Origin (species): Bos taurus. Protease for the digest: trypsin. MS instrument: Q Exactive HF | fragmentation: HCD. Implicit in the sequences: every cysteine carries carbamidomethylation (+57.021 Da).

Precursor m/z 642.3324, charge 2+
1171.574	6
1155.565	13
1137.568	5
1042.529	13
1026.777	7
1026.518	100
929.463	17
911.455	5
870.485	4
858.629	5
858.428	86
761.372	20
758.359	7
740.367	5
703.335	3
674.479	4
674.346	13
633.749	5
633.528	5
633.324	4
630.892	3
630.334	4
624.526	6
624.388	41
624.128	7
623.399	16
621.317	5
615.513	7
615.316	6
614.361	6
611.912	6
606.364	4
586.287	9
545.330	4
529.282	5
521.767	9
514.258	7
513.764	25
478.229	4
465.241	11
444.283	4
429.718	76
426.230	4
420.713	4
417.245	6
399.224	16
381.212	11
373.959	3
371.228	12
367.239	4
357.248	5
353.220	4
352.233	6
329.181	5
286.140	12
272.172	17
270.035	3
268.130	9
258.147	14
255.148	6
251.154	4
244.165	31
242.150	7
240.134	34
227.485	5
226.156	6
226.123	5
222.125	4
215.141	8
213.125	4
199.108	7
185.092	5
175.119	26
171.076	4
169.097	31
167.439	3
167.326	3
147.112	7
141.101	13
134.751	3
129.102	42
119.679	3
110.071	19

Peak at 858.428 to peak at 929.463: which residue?
Gap 71.035: alanine (A), residue mass 71.037.

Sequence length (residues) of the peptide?
Number of residues: 12.

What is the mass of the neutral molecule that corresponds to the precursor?
By the relation M = (m/z − 1.00728) × 2, M is 1282.650 Da.

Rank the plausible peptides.
1. KEPAPSGAELER: confident, 99%

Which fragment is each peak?
y1 = 175.119 | y3 = 417.245 | y6 = 674.346 | y7 = 761.372 | y8 = 858.428 | y8^2+ = 429.718 | y9 = 929.463 | y9^2+ = 465.241 | y10 = 1026.518 | y10^2+ = 513.764 | y11 = 1155.565 | b2 = 258.147 | b4 = 426.230 | y8-18^2+ = 420.713 | y9-18 = 911.455 | y11-18 = 1137.568 | b2-18 = 240.134 | p-18^2+ = 633.324 | PA-28 internal = 141.101 | PA internal = 169.097 | PS internal = 185.092

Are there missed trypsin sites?
Missed cleavage count: 1; located after K1.

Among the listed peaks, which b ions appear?
b2 and b4.